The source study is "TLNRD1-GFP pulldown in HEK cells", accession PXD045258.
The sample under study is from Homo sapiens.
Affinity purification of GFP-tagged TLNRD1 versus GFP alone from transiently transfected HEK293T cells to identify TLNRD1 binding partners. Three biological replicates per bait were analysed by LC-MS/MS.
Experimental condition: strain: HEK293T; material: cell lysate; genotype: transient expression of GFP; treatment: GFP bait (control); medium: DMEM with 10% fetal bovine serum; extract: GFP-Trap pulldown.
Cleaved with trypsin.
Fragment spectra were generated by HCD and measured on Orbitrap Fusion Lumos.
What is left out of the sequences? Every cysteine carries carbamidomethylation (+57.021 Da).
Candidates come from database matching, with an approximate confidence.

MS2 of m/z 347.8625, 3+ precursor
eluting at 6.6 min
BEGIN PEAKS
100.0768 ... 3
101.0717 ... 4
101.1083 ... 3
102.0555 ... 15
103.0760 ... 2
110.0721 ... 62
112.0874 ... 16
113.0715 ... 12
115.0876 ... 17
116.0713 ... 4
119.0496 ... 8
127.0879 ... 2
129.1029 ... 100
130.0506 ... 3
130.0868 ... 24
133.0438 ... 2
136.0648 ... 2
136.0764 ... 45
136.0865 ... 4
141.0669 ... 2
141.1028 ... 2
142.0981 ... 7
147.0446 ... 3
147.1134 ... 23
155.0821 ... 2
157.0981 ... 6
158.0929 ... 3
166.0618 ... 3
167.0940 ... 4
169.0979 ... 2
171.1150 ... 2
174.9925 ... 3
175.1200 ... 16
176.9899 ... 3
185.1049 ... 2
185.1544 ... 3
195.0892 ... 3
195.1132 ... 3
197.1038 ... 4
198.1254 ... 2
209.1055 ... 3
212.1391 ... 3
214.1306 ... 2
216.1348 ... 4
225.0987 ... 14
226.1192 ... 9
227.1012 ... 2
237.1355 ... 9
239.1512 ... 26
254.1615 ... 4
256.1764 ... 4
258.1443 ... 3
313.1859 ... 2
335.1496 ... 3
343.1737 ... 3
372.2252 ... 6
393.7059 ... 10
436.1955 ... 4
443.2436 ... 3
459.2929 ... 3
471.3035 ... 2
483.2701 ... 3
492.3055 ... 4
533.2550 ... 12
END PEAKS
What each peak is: Imm-R-NH3 = 112.0874; Imm-C(cam) = 133.0438; y1-NH3 = 158.0929; y1 = 175.1200; b2-NH3 = 239.1512; b2 = 256.1764; y2 = 335.1496; y6^2 = 393.7059; y3 = 436.1955; b4-NH3 = 492.3055; y4 = 533.2550
ID: VRPRPTCR (confidence 90%)
Theoretical neutral mass: 1040.5662 Da | Error: -0.5 ppm | Matched intensity: 18% | Backbone bonds with an ion: 5 of 7 | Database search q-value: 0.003 | Species: Homo sapiens | Measured neutral mass: 1040.566 Da